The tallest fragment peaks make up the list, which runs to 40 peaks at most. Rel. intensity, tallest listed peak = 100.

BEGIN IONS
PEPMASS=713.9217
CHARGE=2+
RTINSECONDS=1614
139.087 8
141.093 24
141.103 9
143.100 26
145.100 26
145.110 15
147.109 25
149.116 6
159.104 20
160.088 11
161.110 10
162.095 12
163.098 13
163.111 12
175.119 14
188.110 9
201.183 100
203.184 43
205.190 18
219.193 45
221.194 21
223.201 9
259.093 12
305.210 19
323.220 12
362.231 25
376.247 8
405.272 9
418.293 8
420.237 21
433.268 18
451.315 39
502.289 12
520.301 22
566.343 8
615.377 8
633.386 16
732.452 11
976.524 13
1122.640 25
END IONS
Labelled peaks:
451.32	y1
566.34	y2
362.23	b1
433.27	b2
520.30	b3
633.39	b4
732.45	b5
976.52	b7
502.29	b3-H2O
615.38	b4-H2O
405.27	a2
305.21	whole tag
Top candidate: [+304.2054]-GASIVEDK[+304.2054] (0.99)
PTMs: an iTRAQ 8-plex tag on the N-terminus and an iTRAQ 8-plex tag on K8 | Precursor error: -0.0 ppm | Intensity explained: 26% | Precursor neutral mass: 1425.829 Da | Order not fixed by the main ion series: none

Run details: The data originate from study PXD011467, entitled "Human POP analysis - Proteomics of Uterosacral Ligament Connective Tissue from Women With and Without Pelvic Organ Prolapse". The sample derives from Homo sapiens. Sample details: material: uterosacral ligament connective tissue. Protease used: trypsin. Instrument used: Q Exactive.